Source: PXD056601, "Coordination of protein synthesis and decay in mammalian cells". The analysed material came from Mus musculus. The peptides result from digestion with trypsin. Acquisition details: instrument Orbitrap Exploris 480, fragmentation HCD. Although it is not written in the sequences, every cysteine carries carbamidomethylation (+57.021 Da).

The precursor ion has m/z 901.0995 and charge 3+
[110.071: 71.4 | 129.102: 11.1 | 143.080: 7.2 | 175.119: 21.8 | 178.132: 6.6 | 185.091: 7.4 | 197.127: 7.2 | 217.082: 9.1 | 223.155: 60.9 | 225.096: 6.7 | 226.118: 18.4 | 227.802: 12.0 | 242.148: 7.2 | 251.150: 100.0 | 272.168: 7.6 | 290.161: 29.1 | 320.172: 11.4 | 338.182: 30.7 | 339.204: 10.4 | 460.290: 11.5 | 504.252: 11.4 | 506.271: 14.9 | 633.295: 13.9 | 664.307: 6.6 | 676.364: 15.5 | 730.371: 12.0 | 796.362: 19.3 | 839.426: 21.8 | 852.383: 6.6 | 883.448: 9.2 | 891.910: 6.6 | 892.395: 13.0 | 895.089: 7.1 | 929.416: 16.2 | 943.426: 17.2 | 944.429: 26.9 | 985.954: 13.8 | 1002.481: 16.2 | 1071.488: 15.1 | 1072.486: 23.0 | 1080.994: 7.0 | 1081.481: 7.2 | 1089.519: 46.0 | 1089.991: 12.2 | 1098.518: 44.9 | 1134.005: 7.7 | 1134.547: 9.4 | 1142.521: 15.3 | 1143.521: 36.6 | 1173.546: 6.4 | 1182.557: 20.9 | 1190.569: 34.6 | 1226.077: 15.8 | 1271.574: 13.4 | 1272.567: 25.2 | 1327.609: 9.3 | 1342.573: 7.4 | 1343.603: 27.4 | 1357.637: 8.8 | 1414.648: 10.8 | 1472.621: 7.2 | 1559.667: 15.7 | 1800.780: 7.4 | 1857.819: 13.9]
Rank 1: HLSPAPQLGPSSDSHTSYYSESVVR
ID confidence: firm
Lower-ranked matches: none
Mass error: -0.5 ppm | Bond coverage: 16 of 24 | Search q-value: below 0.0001 | Observed mass: 2700.277 Da | Order taken from the database: H1-L2, P4-A5, P6-Q7, S11-D13, S20-E21, S22-V24
Matched peaks:
175.119  y1
460.290  y4
676.364  y6
839.426  y7
1002.481  y8
1089.519  y9
1190.569  y10
1327.609  y11
664.307  y11(2+)
1414.648  y12
852.383  y15(2+)
1800.780  y16
1857.819  y17
929.416  y17(2+)
985.954  y18(2+)
1098.518  y20(2+)
1182.557  y22(2+)
1226.077  y23(2+)
251.150  b2
338.182  b3
506.271  b5
1072.486  y9-NH3
1173.546  y10-NH3
891.910  y16-H2O(2+)
892.395  y16-NH3(2+)
1089.991  y20-NH3(2+)
320.172  b3-H2O
1357.637  b14-NH3
223.155  a2
895.089  prec-H2O(3+)
185.091  int(SP)
217.082  int(SE)
225.096  int(SH)
226.118  int(PQ)
242.148  int(QL)
339.204  int(PQL)
110.071  imm. H